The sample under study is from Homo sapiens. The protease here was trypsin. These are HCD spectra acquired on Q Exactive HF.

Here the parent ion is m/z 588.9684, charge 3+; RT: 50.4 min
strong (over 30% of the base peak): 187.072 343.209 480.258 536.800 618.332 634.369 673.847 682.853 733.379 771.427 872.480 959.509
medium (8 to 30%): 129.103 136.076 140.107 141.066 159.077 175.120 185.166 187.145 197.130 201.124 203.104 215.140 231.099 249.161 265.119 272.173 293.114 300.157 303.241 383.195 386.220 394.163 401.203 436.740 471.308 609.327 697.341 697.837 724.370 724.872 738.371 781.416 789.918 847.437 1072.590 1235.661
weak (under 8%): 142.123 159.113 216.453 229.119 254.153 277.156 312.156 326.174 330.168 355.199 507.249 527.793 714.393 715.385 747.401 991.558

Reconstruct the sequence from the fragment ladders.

The precursor m/z of 588.9684 at charge 3+ translates to a neutral mass of 1763.883 Da.

y series, reading in from the C-terminus, initial value water plus a proton (19.018):
y1 175.120: +156.102 = R
y2 272.173: +97.053 = P
y3 343.209: +71.036 = A
y4 471.308: +128.099 = K
y5 634.369: +163.061 = Y
y6 771.427: +137.058 = H
y7 872.480: +101.053 = T
y8 959.509: +87.029 = S
y9 1072.590: +113.081 = L/I
y10 1235.661: +163.071 = Y
Last y ion to whole peptide (MH+): 529.23 = an unread stretch

With a proton (1.007) as the starting point, the b ladder from the N-terminus reads:
b(n) 187.072: +186.065 = possibly W, or A + D, or E + G
b(n) 300.157: +113.085 = L/I
b(n) 401.203: +101.046 = T

The complement of y 1235.661 lies 129.03 from b 401.203: E

Combined: <gap 186.065>LTEYLSTHYKAPR. These steps give only the mass of each gap. Mass does not tell L from I, so L stands for either.

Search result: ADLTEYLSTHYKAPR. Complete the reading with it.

AD accounts for the 186.065 gap (calc. 186.064).
Peptide mass: 1763.884 Da (calculated).

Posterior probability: 99%
Peak identities: 136.076 is Imm-Y | 159.077 is a2 | 175.120 is y1 | 187.072 is b2 | 187.145 is int. LT-CO | 197.130 is int. LT-H2O | 201.124 is int. LS | 203.104 is int. TE-CO | 215.140 is int. LT | 229.119 is int. DL | 231.099 is int. TE | 249.161 is int. YL-CO | 265.119 is int. EY-CO | 272.173 is y2 | 277.156 is int. YL | 293.114 is int. EY | 300.157 is b3 | 312.156 is int. DLT-H2O | 330.168 is int. DLT | 343.209 is y3 | 383.195 is b4-H2O | 386.220 is y6++ | 394.163 is int. TEY | 401.203 is b4 | 436.740 is y7++ | 471.308 is y4 | 480.258 is y8++ | 507.249 is int. LTEY | 527.793 is y9-H2O++ | 536.800 is y9++ | 609.327 is y10-H2O++ | 618.332 is y10++ | 634.369 is y5 | 673.847 is y11-H2O++ | 682.853 is y11++ | 724.370 is y12-H2O++ | 724.872 is y12-NH3++ | 733.379 is y12++ | 738.371 is b13-H2O++ | 771.427 is y6 | 781.416 is y13-NH3++ | 789.918 is y13++ | 847.437 is y14++ | 872.480 is y7 | 959.509 is y8 | 1072.590 is y9 | 1235.661 is y10